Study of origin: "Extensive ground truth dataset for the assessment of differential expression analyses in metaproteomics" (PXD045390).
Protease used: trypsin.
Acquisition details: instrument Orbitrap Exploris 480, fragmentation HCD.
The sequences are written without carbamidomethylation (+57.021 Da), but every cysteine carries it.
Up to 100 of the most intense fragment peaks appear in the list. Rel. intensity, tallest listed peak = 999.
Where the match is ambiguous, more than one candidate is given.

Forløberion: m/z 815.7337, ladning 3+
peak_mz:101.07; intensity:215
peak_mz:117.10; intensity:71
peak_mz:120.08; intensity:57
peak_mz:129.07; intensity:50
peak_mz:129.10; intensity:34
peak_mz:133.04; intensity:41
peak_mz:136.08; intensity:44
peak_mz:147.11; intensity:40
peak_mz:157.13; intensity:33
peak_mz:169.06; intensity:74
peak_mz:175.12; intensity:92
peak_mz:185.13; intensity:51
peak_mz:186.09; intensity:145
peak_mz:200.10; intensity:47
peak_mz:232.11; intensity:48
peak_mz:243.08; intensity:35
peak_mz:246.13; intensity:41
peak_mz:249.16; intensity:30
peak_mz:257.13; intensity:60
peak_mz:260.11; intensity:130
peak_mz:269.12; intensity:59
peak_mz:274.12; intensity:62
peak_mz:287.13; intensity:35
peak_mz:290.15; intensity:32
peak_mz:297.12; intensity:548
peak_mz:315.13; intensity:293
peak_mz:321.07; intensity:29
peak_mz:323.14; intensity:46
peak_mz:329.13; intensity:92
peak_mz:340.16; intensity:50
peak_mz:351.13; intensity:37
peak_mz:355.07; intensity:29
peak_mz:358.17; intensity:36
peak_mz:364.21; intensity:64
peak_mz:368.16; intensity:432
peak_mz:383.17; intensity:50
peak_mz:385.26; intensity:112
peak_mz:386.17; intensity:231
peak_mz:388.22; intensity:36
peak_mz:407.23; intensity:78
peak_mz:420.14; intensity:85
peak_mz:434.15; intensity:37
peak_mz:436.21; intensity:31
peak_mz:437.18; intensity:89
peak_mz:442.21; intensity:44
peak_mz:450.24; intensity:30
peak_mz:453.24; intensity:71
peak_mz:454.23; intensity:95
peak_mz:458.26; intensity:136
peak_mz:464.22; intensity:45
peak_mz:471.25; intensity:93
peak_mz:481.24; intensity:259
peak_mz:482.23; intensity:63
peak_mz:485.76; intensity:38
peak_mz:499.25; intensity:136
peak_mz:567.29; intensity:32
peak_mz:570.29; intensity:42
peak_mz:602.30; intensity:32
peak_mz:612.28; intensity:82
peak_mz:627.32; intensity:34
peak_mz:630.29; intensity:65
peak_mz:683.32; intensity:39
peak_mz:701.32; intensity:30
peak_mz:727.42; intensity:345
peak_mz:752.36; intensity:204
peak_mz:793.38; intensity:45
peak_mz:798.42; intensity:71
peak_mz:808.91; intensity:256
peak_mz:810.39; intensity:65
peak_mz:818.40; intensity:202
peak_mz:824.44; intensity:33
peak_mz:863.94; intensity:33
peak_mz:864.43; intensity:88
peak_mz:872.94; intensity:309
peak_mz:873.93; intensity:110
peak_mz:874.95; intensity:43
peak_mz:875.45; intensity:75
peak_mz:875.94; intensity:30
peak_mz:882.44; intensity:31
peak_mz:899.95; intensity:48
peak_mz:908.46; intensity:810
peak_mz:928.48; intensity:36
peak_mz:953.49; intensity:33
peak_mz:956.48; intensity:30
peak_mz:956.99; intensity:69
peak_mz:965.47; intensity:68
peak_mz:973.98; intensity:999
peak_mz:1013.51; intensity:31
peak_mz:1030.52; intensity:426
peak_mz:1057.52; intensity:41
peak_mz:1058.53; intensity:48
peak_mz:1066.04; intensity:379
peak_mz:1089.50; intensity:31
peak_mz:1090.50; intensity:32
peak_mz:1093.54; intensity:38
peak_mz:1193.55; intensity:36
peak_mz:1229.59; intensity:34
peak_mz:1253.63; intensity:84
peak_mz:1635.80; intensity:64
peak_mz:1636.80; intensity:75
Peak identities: 973.98 y(17)^2+; 908.46 y(16)^2+; 297.12 b(3)-18; 368.16 b(4)-18; 1030.52 y(18)^2+; 1066.04 y(19)^2+; 727.42 y(6); 872.94 y(15)^2+; 315.13 b(3); 481.24 b(5)-18; 808.91 y(14)^2+; 386.17 b(4); 101.07 Q immonium; 752.36 y(13)^2+; 186.09 internal-GQ; 499.25 b(5); 385.26 y(3); 471.25 a(5); 175.12 y(1); 864.43 y(15)-17^2+; 612.28 b(6)-18; 169.06 b(2)-18; 965.47 y(17)-17^2+; 630.29 b(6); 364.21 y(6)^2+; 257.13 internal-QQ; 185.13 internal-AL; 129.07 internal-AG; 899.95 y(16)-17^2+; 200.10 internal-QA; 136.08 Y immonium; 1057.52 y(19)-17^2+; 683.32 b(7)-18; 485.76 y(9)^2+; 358.17 a(4); 287.13 a(3); 157.13 internal-AL-28; 863.94 y(15)-18^2+; 824.44 y(7)-18; 953.49 y(9)-17; 567.29 y(10)^2+; 882.44 y(8)-17; 450.24 y(8)^2+
Ranked matches:
1. EGQALMAQLNQQYAGN(deam)GREPLR | 0.98
Chemical formula: C102H165N33O35S | Monoisotopic mass: 2444.1867 Da | Mass error: -3.0 ppm | Intensity explained: 70% | Bonds covered: 13 of 21 | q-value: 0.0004